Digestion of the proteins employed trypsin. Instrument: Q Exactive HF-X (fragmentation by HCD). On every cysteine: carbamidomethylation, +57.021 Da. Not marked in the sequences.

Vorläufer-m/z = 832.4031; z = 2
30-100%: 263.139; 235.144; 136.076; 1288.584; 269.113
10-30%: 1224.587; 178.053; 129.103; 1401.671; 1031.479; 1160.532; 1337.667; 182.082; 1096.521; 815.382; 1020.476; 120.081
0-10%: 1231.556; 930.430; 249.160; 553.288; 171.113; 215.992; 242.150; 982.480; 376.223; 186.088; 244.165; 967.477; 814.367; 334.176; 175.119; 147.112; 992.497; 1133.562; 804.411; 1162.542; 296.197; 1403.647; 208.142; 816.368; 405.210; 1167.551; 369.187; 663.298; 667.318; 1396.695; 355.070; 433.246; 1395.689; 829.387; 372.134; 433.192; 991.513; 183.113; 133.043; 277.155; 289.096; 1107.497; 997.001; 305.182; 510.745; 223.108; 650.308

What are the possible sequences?
VYLGAETTRSM(ox)GLSY
Confidence: 0.99
Other possibilities: none close

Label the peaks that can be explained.
immonium Y at 136.076 | internal LG at 171.113 | y1 at 182.082 | a2 at 235.144 | internal LGA at 242.150 | internal YL-CO at 249.160 | b2 at 263.139 | y2 at 269.113 | internal YL at 277.155 | internal YLG at 334.176 | b3 at 376.223 | internal YLGA at 405.210 | b4 at 433.246 | y7 at 829.387 | y8 at 930.430 | y9-CH4SO at 967.477 | b9 at 991.513 | y9 at 1031.479 | y10-CH4SO at 1096.521 | y10 at 1160.532 | y12-CH4SO at 1224.587 | y11 at 1231.556 | y12 at 1288.584 | y13-CH4SO at 1337.667 | b13 at 1395.689 | b13 iso1 at 1396.695 | y13 at 1401.671

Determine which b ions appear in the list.
b2, b3, b4, b9 and b13.

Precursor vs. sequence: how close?
The error is -0.4 ppm relative to the theoretical m/z of 832.4034.

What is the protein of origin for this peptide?
Photosystem I iron-sulfur center (psaC, D1J7C7), residues 67 to 81.

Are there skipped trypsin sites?
Total missed: 1 (after R9).